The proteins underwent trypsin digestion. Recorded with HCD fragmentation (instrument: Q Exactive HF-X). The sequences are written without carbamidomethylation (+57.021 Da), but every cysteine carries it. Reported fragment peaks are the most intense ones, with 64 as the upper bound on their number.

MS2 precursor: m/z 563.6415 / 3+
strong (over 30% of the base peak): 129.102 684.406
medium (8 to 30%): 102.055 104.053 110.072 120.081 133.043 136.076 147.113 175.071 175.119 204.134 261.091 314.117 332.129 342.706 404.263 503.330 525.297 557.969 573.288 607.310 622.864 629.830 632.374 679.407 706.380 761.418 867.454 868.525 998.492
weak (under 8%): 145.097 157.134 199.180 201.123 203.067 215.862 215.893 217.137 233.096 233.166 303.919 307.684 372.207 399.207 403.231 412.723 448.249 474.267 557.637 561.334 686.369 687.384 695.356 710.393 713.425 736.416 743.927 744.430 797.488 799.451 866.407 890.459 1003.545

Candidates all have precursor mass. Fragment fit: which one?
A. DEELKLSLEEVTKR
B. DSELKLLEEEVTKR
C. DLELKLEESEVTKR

The answer is DSELKLLEEEVTKR, option B. b and y ion matches: 5 for A, 14 for B and 4 for C.

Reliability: 99%
Fragment ions: imm. E (102.055) | a2 (175.071) | y1 (175.119) | b2 (203.067) | y5-H2O++ (307.684) | y6-H2O++ (372.207) | y3 (404.263) | y4 (503.330) | y13+++ (525.297) | p-H2O+++ (557.637) | p-NH3+++ (557.969) | b5 (573.288) | y10++ (622.864) | y5 (632.374) | y11++ (679.407) | b6 (686.369) | y12++ (743.927) | y12++ isotope (744.430) | y6 (761.418) | b7 (799.451) | y7 (890.459) | y8 (1003.545)
Apparently also in the isolation window: KSDIYVCMISYAHNVAAQGK/4 at m/z 564.53, with y1 (147.113) | y2 (204.134) | y4 (403.231) | y5 (474.267) | b5 (607.310) | y7 (687.384) | b6 (706.380) | b7 (866.407)